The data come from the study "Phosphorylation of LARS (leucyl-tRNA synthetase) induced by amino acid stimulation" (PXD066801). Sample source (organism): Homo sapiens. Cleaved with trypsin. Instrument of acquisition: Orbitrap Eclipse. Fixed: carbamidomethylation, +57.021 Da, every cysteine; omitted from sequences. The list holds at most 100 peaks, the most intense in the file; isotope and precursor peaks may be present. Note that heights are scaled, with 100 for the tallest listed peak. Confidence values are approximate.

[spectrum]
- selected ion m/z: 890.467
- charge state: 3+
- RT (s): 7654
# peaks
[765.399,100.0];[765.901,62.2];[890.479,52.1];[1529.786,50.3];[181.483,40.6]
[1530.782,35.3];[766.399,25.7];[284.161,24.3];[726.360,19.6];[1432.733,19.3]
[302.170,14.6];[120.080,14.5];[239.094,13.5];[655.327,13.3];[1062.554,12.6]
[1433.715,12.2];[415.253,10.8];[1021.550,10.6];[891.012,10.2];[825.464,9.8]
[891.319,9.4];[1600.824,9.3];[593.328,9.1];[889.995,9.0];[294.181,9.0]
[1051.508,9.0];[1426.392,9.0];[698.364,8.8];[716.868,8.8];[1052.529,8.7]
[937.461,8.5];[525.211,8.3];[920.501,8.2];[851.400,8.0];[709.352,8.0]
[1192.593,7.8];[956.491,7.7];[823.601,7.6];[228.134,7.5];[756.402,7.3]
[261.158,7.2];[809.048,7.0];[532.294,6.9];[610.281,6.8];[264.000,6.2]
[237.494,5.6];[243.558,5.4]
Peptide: STLLPGANAMLAPPEGQTVLDGLEFK (prob. 0.90)
Modifications: none
Molecular formula: C119H193N29O38S
Calculated mass: 2668.3782 Da
Cleavages seen: 10 of 25
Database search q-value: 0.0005
Cleavage: one end was not made by the enzyme
Explained peaks:
  120.080 imm(F)
  284.161 b3-H2O
  294.181 y2
  302.170 b3
  415.253 b4
  593.328 y5
  610.281 int. PPEGQT
  716.868 y13++
  756.402 y14-H2O++
  765.399 y14++
  765.901 y14++ isotope
  766.399 y14++ 2nd isotope
  920.501 y8
  956.491 b10
  1021.550 y9
  1052.529 b11-NH3
  1432.733 y13
  1529.786 y14
  1530.782 y14 isotope
  1600.824 y15